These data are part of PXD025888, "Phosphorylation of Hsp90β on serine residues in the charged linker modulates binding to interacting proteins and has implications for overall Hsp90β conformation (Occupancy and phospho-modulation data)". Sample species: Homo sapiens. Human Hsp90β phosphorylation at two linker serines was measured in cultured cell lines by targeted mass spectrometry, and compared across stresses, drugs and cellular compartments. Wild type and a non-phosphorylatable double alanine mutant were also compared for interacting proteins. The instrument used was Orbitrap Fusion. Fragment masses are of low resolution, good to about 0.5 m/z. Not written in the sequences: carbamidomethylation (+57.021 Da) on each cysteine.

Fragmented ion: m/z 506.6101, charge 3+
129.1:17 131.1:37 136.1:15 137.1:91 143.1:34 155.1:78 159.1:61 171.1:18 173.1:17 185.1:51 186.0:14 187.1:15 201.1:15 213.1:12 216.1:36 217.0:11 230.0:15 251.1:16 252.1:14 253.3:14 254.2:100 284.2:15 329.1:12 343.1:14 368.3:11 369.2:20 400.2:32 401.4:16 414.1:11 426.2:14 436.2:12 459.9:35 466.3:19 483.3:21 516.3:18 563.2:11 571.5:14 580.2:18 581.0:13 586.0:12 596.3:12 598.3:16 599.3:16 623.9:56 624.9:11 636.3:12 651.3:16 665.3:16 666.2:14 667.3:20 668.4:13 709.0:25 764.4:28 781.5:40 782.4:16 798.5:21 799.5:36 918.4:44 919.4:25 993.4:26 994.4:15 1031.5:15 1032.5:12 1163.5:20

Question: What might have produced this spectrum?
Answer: TGLSQLHNALNDVK(+8) - 0.99

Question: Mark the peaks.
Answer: 155.1 is y1, 254.2 is y2, 369.2 is y3, 185.1 is y3^2+, 483.3 is y4, 596.3 is y5, 667.3 is y6, 781.5 is y7, 918.4 is y8, 459.9 is y8^2+, 1031.5 is y9, 516.3 is y9^2+, 580.2 is y10^2+, 623.9 is y11^2+, 709.0 is y13^2+, 159.1 is b2, 426.2 is b8^2+, 137.1 is y1-H2O, 466.3 is y4-NH3, 764.4 is y7-NH3, 131.1 is a2, 782.4 is y7 iso1, 919.4 is y8 iso1, 1032.5 is y9 iso1